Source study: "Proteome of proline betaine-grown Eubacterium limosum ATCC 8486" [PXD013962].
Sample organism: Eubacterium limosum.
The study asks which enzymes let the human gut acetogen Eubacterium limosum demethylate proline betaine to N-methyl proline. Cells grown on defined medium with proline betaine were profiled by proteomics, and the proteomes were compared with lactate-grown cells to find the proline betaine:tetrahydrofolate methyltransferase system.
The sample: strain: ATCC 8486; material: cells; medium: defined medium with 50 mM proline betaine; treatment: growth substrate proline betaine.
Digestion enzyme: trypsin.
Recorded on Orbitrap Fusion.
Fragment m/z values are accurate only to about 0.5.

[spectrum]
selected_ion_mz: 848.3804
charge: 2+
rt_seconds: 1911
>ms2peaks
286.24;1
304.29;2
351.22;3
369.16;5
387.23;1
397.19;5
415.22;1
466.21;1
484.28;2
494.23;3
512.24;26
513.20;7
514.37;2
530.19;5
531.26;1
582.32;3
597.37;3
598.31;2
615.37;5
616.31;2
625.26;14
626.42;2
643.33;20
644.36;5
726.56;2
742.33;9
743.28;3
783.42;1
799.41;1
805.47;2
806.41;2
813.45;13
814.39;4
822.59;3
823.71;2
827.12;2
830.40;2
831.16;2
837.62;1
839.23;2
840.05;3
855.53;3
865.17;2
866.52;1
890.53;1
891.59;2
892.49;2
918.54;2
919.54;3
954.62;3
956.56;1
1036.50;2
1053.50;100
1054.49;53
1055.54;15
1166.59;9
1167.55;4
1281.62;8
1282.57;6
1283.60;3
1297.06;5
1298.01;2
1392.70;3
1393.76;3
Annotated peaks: 397.19: b4-H2O+, 415.22: b4+, 512.24: b5-H2O+, 530.19: b5+, 531.26: b5+ iso1, 582.32: y4+, 615.37: a6+, 625.26: b6-H2O+, 643.33: b6+, 644.36: b6+ iso1, 742.33: y5+, 743.28: y5+ iso1, 813.45: a8+, 855.53: y6+, 954.62: b9+, 1036.50: y8-NH3+, 1053.50: y8+, 1054.49: y8+ iso1, 1166.59: y9+, 1167.55: y9+ iso1, 1281.62: y10+, 1282.57: y10+ iso1, 1392.70: b12+, 1393.76: b12+ iso1
Best match: EN[Deamidated]GIDIPTLC[Carbamidomethyl]YDER
Certainty: strong, 90%
Alternatives: none in contention
PTMs: deamidation on N2 and carbamidomethylation on C10; Elemental formula: C71H110N18O28S; Theoretical neutral mass: 1694.7458 Da; Precursor error: +0.3 ppm; Cleavages seen: 7 of 13; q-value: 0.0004; Observed mass: 1694.746 Da; Order not fixed by the main ion series: E1-I4, P7-T8, Y11-D12, E13-R14